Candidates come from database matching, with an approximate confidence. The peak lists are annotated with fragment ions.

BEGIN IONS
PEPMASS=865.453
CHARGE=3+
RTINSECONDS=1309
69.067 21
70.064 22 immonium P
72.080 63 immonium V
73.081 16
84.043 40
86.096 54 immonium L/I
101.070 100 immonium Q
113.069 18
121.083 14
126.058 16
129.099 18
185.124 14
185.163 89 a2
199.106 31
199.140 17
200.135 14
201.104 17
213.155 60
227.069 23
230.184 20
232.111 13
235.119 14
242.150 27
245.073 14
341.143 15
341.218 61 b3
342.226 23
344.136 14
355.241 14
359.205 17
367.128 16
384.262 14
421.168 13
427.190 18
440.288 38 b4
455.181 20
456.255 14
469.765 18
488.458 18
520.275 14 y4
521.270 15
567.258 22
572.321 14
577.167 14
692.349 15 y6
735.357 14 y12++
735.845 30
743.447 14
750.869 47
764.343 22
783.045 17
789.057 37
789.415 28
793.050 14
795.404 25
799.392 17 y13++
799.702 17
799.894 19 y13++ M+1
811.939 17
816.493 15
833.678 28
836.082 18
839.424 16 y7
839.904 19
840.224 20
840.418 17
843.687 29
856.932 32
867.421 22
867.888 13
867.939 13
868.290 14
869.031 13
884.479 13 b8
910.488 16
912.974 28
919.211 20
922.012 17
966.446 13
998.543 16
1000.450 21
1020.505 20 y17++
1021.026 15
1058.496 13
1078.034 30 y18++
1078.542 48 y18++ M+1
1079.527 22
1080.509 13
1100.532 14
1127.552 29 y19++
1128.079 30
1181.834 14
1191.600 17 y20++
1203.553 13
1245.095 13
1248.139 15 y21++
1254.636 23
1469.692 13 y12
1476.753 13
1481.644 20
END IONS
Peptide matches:
1. VLQVDESIIKPEQEFFTAPFEK (confident)
Formula: C121H184N26O37
Residues whose order the peaks leave open: E6-I8, P11-F15, T17-A18, P19-K22

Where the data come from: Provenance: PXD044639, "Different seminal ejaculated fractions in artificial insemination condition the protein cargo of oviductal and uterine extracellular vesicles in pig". Source organism: Sus scrofa domesticus. Oviductal flushing EVs isolated by serial ultracentrifugation; in-solution trypsin digestion with ProteaseMax, DTT/IAA; AdvanceBio Peptide Mapping C18 column, 0–40% acetonitrile gradient; Agilent 6550 Q-TOF, positive ESI, auto MS/MS. Sample conditions: strain: Large White x Landrace crossbred sows; time: day 6 after onset of estrus or insemination; method: Agilent 6550 Q-TOF, reversed-phase C18, positive ESI, auto MS/MS. Proteins were cut into peptides with trypsin. Fragmented by CID.